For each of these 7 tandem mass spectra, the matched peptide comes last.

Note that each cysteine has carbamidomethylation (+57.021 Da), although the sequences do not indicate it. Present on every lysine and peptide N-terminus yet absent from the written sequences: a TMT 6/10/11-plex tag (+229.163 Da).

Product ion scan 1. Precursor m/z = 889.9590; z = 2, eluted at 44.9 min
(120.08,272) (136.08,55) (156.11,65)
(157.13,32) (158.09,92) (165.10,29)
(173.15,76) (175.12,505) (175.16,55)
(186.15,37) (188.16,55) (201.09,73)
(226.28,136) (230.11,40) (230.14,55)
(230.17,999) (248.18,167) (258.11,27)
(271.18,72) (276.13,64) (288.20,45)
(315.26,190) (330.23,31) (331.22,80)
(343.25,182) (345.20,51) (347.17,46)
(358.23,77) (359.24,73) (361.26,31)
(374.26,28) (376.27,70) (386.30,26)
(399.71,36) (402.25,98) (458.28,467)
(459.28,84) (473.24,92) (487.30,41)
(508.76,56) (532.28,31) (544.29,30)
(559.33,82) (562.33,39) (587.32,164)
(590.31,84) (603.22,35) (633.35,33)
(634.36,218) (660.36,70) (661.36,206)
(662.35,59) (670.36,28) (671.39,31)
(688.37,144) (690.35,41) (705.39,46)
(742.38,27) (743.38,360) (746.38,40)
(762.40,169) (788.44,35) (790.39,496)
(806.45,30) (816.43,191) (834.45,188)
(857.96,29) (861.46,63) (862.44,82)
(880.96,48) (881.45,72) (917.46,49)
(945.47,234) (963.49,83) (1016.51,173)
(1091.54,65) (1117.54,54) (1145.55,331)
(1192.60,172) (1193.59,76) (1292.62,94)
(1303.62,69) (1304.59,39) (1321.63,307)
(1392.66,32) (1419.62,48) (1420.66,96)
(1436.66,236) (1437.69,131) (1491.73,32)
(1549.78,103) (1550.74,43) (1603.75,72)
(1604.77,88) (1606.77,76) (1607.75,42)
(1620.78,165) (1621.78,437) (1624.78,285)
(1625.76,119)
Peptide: LDETQEAEFQALR (confidence 99%)
Modifications: only the fixed ones | Protein's organism: Homo sapiens
Labelled peaks:
120.08: imm(F)
158.09: y1-NH3
175.12: y1
201.09: EA internal
230.11: TQ internal
230.17: intact tag
258.11: QE internal
271.18: y2-NH3
276.13: FQ internal
288.20: y2
315.26: a1
343.25: b1
347.17: FQA internal
359.24: y3
458.28: b2
473.24: y8-H2O 2+
487.30: y4
559.33: a3
587.32: b3
634.36: y5
670.36: b4-H2O
688.37: b4
746.38: y6-NH3
788.44: a5
816.43: b5
834.45: y7
880.96: precursor-H2O 2+
881.45: precursor-NH3 2+
945.47: b6
963.49: y8
1016.51: b7
1091.54: y9
1145.55: b8
1192.60: y10
1292.62: b9
1303.62: y11-H2O
1321.63: y11
1419.62: y12-NH3
1420.66: b10
1436.66: y12

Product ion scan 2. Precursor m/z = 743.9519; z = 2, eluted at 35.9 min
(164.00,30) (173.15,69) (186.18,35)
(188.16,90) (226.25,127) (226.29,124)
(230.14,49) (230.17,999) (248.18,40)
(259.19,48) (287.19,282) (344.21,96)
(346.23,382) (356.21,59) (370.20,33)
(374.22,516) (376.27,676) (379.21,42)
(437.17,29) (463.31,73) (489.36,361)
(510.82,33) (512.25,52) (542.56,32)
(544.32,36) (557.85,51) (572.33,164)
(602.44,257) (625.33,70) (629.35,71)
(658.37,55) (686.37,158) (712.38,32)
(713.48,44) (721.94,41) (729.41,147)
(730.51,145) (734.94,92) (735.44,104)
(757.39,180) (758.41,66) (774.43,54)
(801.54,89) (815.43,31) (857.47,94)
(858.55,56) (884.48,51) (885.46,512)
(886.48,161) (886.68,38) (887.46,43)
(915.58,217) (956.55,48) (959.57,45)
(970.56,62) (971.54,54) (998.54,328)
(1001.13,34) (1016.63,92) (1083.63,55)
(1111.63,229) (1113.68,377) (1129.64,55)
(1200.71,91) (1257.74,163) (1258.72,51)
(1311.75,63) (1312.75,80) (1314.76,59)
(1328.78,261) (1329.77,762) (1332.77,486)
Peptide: GSPTGGAQLLK (confidence 99%)
Modifications: only the fixed ones | Protein's organism: Homo sapiens
Labelled peaks:
230.17: intact tag
259.19: a1
287.19: b1
346.23: a2
356.21: b2-H2O
374.22: b2
376.27: y1
489.36: y2
512.25: PTGGAQ internal
544.32: a4
572.33: b4
602.44: y3
629.35: b5
658.37: a6
686.37: b6
713.48: y4-NH3
730.51: y4
734.94: precursor-H2O 2+
735.44: precursor-NH3 2+
757.39: b7
801.54: y5
857.47: a8
858.55: y6
885.46: b8
915.58: y7
970.56: a9
998.54: b9
1016.63: y8
1083.63: a10
1111.63: b10
1113.68: y9
1200.71: y10

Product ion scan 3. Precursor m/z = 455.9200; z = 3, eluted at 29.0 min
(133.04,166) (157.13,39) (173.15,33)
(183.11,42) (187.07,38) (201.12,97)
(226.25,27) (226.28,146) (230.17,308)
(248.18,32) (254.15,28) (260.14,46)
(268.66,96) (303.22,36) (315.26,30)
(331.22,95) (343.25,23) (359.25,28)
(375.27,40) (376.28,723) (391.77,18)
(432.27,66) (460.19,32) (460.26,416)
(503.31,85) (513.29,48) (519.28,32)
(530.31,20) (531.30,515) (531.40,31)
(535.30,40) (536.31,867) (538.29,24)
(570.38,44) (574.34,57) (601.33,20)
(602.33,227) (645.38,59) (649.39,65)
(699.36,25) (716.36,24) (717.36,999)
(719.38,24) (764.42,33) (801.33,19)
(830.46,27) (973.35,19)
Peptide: TEAADLCK (confidence 99%)
Modifications: only the fixed ones | Protein's organism: Homo sapiens
Labelled peaks:
133.04: imm(C(cam))
187.07: AD internal
230.17: intact tag
260.14: y2-NH3 2+
268.66: y2 2+
303.22: a1
331.22: b1
359.25: y1-NH3
376.28: y1
432.27: a2
460.19: ADLC internal
460.26: b2
503.31: a3
513.29: b3-H2O
519.28: y2-NH3
531.30: b3
536.31: y2
574.34: a4
602.33: b4
649.39: y3
699.36: b5-H2O
717.36: b5
764.42: y4

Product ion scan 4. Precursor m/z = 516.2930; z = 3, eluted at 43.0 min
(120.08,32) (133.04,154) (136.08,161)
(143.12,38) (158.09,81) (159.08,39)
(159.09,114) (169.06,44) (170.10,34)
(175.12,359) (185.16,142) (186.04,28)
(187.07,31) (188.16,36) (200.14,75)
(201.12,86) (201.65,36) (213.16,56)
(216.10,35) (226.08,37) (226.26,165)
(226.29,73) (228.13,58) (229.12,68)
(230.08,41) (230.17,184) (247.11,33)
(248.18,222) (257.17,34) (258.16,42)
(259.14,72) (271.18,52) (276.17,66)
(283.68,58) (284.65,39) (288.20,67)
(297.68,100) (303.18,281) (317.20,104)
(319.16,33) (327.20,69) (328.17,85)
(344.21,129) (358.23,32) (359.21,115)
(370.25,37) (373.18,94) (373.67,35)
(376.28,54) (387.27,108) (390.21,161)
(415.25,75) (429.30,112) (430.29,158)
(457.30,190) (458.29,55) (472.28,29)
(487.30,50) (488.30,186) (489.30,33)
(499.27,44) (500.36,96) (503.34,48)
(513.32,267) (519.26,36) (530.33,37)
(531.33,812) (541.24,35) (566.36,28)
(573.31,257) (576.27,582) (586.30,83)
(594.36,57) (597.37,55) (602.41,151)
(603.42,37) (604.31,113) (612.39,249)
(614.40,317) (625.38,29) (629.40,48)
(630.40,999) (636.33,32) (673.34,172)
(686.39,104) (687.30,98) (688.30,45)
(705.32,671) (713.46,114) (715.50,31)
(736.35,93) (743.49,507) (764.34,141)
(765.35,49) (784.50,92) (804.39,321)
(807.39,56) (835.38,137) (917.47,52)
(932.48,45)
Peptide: SITVLVEGENTR (confidence 99%)
Modifications: only the fixed ones | Protein's organism: Homo sapiens
Labelled peaks:
158.09: y1-NH3
159.08: EG-CO internal
169.06: EG-H2O internal
175.12: y1
185.16: VL-CO internal
187.07: EG internal
201.12: TV internal
213.16: VL internal
216.10: NT internal
229.12: VE internal
230.17: intact tag
258.16: y2-H2O
259.14: y2-NH3
276.17: y2
317.20: b1
373.18: y3-NH3
390.21: y3
430.29: b2
503.34: a3
513.32: b3-H2O
519.26: y4
531.33: b3
576.27: y5
602.41: a4
612.39: b4-H2O
630.40: b4
687.30: y6-H2O
705.32: y6
743.49: b5
804.39: y7
917.47: y8

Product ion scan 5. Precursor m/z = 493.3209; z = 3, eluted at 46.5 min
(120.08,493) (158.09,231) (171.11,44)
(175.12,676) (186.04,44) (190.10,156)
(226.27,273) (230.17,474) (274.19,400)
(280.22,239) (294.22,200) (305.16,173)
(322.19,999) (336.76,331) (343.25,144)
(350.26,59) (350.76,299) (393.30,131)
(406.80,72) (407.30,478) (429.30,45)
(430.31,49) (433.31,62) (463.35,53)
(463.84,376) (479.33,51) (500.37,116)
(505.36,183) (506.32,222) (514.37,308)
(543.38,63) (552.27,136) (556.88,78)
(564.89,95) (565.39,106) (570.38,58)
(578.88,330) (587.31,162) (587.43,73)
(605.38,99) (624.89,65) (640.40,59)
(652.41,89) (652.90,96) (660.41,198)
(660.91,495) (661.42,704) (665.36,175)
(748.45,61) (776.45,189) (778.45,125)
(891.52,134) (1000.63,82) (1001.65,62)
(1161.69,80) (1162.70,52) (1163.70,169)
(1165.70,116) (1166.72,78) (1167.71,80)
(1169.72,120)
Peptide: KLLLTEFR (confidence 99%)
Modifications: only the fixed ones | Protein's organism: Homo sapiens
Labelled peaks:
120.08: imm(F)
158.09: y1-NH3
175.12: y1
230.17: intact tag
294.22: b1 2+
305.16: y2-NH3
322.19: y2
350.76: b2 2+
407.30: b3 2+
463.84: b4 2+
505.36: b5-H2O 2+
514.37: b5 2+
552.27: y4
570.38: b6-NH3 2+
578.88: b6 2+
587.43: b1
652.41: b7 2+
665.36: y5
778.45: y6
891.52: y7

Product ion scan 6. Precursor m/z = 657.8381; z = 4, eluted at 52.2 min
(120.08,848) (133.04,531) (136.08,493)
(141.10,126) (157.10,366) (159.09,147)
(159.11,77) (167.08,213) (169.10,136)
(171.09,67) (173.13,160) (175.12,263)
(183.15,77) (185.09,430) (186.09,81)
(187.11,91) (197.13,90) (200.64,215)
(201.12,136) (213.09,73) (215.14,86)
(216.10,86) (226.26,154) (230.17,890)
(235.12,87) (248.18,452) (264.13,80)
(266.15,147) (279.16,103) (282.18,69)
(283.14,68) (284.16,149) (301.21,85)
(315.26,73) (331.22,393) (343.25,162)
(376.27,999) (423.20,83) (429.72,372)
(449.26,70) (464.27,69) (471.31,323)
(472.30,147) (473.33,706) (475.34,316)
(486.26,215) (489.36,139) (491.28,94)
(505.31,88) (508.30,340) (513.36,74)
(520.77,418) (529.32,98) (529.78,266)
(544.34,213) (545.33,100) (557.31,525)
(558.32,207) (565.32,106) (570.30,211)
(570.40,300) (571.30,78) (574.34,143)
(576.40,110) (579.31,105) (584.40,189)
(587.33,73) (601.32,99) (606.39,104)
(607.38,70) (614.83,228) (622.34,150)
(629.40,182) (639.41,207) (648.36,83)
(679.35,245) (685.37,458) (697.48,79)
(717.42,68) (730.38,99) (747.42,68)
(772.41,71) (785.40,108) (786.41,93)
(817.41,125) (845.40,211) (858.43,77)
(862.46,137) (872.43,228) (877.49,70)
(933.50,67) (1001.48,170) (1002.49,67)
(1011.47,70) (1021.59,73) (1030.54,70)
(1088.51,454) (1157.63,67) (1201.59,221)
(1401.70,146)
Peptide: TPEQCPSVVSLLSESYNPHVR (confidence 99%)
Modifications: only the fixed ones | Protein's organism: Homo sapiens
Labelled peaks:
133.04: imm(C(cam))
136.08: imm(Y)
175.12: y1
230.17: intact tag
266.15: PSV-H2O internal
284.16: PSV internal
331.22: b1
508.30: y4
557.31: b3
622.34: y5
685.37: b4
785.40: y6
817.41: a5
845.40: b5
872.43: y7
1001.48: y8
1011.47: b7-H2O
1088.51: y9
1201.59: y10
1401.70: y12

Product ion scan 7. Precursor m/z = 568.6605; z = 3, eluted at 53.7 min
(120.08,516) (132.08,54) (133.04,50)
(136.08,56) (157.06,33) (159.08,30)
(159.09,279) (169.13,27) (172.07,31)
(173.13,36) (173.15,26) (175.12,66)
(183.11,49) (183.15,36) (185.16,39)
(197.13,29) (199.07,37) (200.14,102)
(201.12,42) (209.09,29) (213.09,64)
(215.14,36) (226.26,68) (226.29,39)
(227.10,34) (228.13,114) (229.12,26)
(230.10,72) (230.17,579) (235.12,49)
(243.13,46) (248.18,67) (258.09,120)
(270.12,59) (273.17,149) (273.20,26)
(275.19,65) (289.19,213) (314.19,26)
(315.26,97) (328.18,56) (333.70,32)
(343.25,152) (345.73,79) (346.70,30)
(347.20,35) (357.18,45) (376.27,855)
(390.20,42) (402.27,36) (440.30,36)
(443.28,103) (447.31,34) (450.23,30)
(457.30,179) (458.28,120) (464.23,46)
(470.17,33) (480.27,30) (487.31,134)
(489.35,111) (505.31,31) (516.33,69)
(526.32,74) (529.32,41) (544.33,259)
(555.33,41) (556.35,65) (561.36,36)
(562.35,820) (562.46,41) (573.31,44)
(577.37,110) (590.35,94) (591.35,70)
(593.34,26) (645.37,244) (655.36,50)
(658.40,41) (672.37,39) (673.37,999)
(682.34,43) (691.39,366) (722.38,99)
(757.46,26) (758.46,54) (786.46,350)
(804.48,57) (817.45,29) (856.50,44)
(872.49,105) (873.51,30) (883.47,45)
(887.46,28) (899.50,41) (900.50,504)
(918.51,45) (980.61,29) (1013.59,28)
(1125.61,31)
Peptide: LNSELNIEWK (confidence 99%)
Modifications: only the fixed ones | Protein's organism: Homo sapiens
Labelled peaks:
159.09: imm(W)
200.14: LN-CO internal
215.14: EL-CO internal
228.13: LN internal
230.17: intact tag
243.13: EL internal
273.17: y2-NH3 2+
315.26: a1
343.25: b1
357.18: ELN internal
376.27: y1
457.30: b2
516.33: a3
526.32: b3-H2O
544.33: b3
562.35: y2
645.37: a4
655.36: b4-H2O
673.37: b4
691.39: y3
758.46: a5
786.46: b5
804.48: y4
883.47: b6-NH3
900.50: b6
918.51: y5
1013.59: b7

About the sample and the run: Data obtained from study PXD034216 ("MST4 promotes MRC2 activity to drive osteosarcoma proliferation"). Taxon: Homo sapiens. Sample conditions: strain: SaOS-2; material: osteosarcoma cells; tmt mix: MST4 overexpression and empty vector control, three replicates each. Protease for the digest: trypsin. Instrument used: Orbitrap Fusion. Fragmentation used: HCD.